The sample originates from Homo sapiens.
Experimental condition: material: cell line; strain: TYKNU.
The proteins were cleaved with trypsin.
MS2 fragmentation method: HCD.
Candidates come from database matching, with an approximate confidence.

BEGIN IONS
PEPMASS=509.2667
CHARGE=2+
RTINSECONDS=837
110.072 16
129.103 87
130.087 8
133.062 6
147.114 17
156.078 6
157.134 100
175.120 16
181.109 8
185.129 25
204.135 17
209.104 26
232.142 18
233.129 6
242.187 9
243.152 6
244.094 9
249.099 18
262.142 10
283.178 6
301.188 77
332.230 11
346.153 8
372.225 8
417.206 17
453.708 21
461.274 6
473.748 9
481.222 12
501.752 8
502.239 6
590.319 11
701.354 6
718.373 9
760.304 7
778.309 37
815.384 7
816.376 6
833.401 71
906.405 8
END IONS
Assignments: 147.114 [y1], 204.135 [y2], 332.230 [y3], 461.274 [y4], 590.319 [y5], 718.373 [y6], 833.401 [y7], 417.206 [y7(2+)], 473.748 [y8(2+)], 185.129 [b2], 129.103 [y1-H2O], 130.087 [y1-NH3], 701.354 [y6-NH3], 816.376 [y7-NH3], 157.134 [a2], 244.094 [internal-DQ]
Assignment: AIDQEEKGK (99%)
Elemental formula: C42H72N12O17; Monoisotopic mass: 1016.5138 Da; Bond coverage: 8 of 8; Protein match: Lysophosphatidylcholine acyltransferase 1 (LPCAT1, Q8NF37); Residues: 462-470; Neutral mass: 1016.519 Da; Stretches of unproven order: none